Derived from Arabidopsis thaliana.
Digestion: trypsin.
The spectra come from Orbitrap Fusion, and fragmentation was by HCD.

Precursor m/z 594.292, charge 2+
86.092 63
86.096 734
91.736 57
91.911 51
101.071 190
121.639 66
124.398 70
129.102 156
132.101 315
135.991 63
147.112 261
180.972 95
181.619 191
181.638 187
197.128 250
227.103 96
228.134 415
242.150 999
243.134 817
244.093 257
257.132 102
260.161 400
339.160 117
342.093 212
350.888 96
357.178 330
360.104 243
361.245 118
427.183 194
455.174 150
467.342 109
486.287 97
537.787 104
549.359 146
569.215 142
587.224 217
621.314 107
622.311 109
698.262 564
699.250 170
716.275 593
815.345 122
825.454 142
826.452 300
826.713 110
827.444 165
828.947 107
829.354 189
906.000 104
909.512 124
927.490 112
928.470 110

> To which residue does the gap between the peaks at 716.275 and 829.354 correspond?
The two peaks differ by 113.079; this matches leucine or isoleucine (L/I), residue mass 113.084.

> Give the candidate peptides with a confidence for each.
EDDLNEIVQL
Match confidence: 99%

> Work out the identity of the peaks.
imm. L/I at 86.096; imm. Q at 101.071; y_1 at 132.101; LN internal at 228.134; y_2-H2O at 242.150; y_2-NH3 at 243.134; NE internal at 244.093; y_2 at 260.161; b_3-H2O at 342.093; LNE internal at 357.178; b_3 at 360.104; b_4-H2O at 455.174; b_5-H2O at 569.215; b_5 at 587.224; b_6-H2O at 698.262; b_6-NH3 at 699.250; b_6 at 716.275; b_7 at 829.354

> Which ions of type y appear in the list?
y1 and y2.

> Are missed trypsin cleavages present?
None were missed.

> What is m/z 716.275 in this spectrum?
m/z 716.275 represents b_6, namely the first 6 residues (EDDLNE), charge 1+.

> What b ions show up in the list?
b3, b5, b6 and b7.